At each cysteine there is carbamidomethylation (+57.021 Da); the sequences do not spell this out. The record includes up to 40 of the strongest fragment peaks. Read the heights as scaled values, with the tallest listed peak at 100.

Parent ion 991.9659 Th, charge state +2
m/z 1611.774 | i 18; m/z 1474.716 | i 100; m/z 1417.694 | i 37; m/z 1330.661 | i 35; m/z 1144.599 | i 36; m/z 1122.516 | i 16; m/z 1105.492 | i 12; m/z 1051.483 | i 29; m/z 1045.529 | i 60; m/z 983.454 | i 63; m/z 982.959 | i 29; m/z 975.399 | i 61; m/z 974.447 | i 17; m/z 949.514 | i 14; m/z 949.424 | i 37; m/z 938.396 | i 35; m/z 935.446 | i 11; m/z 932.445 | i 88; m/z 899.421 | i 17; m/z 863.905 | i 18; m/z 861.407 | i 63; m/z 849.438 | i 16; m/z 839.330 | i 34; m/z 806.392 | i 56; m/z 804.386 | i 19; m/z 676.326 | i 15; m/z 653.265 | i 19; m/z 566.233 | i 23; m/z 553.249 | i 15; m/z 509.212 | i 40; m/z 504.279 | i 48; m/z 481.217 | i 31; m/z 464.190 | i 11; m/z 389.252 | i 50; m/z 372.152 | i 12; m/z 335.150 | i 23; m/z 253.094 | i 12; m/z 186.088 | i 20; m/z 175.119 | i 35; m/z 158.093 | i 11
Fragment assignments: 175.12 (y1), 389.25 (y3), 504.28 (y4), 676.33 (y6), 804.39 (y8), 861.41 (y9), 932.45 (y10), 1045.53 (y11), 1144.60 (y12), 1330.66 (y14), 1417.69 (y15), 1474.72 (y16), 1611.77 (y17), 806.39 (y17^2+), 863.91 (y18^2+), 899.42 (y19^2+), 186.09 (b2), 372.15 (b4), 509.21 (b5), 566.23 (b6), 653.27 (b7), 839.33 (b9), 938.40 (b10), 1051.48 (b11), 1122.52 (b12), 1105.49 (b12-NH3), 553.25 (b12-NH3^2+), 158.09 (a2), 481.22 (a5), 982.96 (p-H2O^2+), 983.45 (p-NH3^2+), 253.09 (int DH)
Top hit: NAADHGSGEVIAGGAGDDTIR, 0.99
Molecular formula: C79H127N27O33
Calculated mass: 1981.9090 Da
Explained intensity: 85%
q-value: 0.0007
From protein: Haemolysin-type calcium binding-related domain-containing protein (NITINOP_3209, A0A0S4KVM6)
Residues: 285-305
Organism: Candidatus Nitrospira
Measured neutral mass: 1981.917 Da
Order taken from the database: N1-A2, G8-E9, G14-A15, G16-D17, T19-I20

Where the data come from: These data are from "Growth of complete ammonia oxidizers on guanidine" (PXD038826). The sample material stems from Candidatus Nitrospira inopinata. The protein sample was treated with trypsin for digestion. Fragmentation: HCD; instrument: Q Exactive HF.